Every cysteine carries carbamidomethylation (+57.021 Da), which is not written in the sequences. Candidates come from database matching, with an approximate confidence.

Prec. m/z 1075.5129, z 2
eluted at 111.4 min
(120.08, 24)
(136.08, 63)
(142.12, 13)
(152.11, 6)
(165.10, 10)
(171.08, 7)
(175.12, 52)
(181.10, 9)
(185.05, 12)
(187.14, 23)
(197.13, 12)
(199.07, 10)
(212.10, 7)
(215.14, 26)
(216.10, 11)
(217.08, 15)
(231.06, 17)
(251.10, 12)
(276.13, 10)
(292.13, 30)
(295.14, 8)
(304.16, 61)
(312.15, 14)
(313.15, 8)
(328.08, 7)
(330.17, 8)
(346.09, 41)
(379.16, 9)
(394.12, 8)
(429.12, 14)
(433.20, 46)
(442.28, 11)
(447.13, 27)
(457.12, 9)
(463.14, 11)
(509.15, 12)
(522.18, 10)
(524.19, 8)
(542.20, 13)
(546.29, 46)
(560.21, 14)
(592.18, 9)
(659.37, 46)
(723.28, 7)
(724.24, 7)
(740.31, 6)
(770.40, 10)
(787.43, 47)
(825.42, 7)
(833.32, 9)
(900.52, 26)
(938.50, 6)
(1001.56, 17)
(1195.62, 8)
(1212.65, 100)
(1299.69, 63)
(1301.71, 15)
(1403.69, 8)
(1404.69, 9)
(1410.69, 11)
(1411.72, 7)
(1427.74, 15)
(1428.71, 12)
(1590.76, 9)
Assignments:
  175.12 y1
  304.16 y2
  433.20 y3
  546.29 y4
  659.37 y5
  787.43 y6
  900.52 y7
  1001.56 y8
  1212.65 y10
  1299.69 y11
  1427.74 y12
  215.14 b2
  330.17 b3
  560.21 b5
  723.28 b6
  770.40 y6-17
  1195.62 y10-17
  197.13 b2-18
  312.15 b3-18
  542.20 b5-18
  187.14 a2
  199.07 int(TD-18)
  212.10 int(PN)
  216.10 int(QS)
  217.08 int(TD)
  231.06 int(DN[Deamidated])
  292.13 int(YQ)
  295.14 int(QSP-18)
  313.15 int(QSP)
  346.09 int(DN[Deamidated]D)
  379.16 int(YQS)
  394.12 int(N[Deamidated]DY)
  447.13 int(TDN[Deamidated]D)
  509.15 int(DN[Deamidated]DY)
  522.18 int(N[Deamidated]DYQ)
  136.08 imm Y
Best hit: LTDN[Deamidated]DYQSPNTLQLLEER (prob. 98%)
PTMs: deamidation on N4 | Calculated mass: 2149.0175 Da | Error: -2.9 ppm | Bond coverage: 14 of 17 | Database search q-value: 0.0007 | Observed mass: 2149.011 Da | Stretches of unproven order: L1-T2, N4-D5, P9-N10

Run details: Proteolytic enzyme: trypsin. Spectra were recorded on Q Exactive using HCD fragmentation.